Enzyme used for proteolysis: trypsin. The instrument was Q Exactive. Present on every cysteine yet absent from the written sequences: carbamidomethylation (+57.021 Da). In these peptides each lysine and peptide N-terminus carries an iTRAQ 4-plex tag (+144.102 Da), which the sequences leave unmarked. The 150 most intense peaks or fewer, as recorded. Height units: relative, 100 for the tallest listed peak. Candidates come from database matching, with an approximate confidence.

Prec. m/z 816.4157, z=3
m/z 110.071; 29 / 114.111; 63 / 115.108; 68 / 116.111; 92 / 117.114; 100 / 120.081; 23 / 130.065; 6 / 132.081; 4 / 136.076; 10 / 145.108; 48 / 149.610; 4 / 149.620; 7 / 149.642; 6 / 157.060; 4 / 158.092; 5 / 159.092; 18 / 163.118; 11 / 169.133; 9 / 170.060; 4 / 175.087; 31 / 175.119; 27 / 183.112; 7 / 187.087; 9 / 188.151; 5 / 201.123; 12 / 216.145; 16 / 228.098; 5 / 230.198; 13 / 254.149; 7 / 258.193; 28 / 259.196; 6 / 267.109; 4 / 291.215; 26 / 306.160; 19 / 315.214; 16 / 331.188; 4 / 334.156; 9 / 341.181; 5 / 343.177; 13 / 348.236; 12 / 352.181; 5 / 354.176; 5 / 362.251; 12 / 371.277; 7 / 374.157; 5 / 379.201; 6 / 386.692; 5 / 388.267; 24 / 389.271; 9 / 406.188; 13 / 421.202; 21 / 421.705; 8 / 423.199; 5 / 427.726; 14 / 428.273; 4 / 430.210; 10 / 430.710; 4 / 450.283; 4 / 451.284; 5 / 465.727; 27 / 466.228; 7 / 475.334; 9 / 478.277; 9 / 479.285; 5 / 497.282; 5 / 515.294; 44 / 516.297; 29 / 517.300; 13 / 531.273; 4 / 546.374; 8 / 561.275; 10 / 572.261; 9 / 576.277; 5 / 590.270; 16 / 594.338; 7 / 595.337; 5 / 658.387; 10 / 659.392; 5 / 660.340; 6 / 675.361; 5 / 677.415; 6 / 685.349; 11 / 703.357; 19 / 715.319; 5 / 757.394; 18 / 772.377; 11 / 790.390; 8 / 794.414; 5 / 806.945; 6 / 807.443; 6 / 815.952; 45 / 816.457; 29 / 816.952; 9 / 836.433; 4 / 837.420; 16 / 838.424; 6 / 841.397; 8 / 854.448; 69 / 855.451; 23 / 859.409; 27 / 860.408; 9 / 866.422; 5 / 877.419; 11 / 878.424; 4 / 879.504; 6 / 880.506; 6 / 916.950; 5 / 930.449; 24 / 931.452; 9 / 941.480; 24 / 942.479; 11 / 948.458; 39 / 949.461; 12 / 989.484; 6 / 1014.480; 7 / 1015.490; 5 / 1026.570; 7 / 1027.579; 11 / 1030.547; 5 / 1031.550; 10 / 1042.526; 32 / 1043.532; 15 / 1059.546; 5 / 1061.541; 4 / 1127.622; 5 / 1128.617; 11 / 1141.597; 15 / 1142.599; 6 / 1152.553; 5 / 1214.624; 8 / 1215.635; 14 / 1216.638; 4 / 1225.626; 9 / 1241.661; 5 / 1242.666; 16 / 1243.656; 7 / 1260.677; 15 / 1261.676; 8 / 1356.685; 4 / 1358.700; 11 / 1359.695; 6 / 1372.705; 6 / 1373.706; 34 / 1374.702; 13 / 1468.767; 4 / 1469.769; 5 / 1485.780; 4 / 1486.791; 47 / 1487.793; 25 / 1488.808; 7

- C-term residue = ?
  R, that is, arginine.

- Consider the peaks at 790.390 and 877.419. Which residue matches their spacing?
  The spacing comes out at 87.029. That corresponds to serine (S), residue mass 87.032.

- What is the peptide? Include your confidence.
  TCPSISSAISSAVTSPPVGNQSR, very strong

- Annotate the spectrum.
  114.111 → tag reporter
115.108 → tag reporter
116.111 → tag reporter
117.114 → tag reporter
145.108 → whole tag
158.092 → y1-17
175.119 → y1
254.149 → PVG internal
379.201 → y7^2
406.188 → b2
427.726 → y8^2
561.275 → y5
572.261 → b4-18
590.270 → b4
660.340 → y6
675.361 → a5
685.349 → b5-18
703.357 → b5
757.394 → y7
772.377 → b6-18
790.390 → b6
836.433 → y8-18
837.420 → y8-17
838.424 → y8-17 M+1
854.448 → y8
855.451 → y8 M+1
859.409 → b7-18
860.408 → b7-18 M+1
877.419 → b7
878.424 → b7 M+1
930.449 → b8-18
931.452 → b8-18 M+1
941.480 → y9
942.479 → y9 M+1
948.458 → b8
949.461 → b8 M+1
1042.526 → y10
1043.532 → y10 M+1
1061.541 → b9
1141.597 → y11
1142.599 → y11 M+1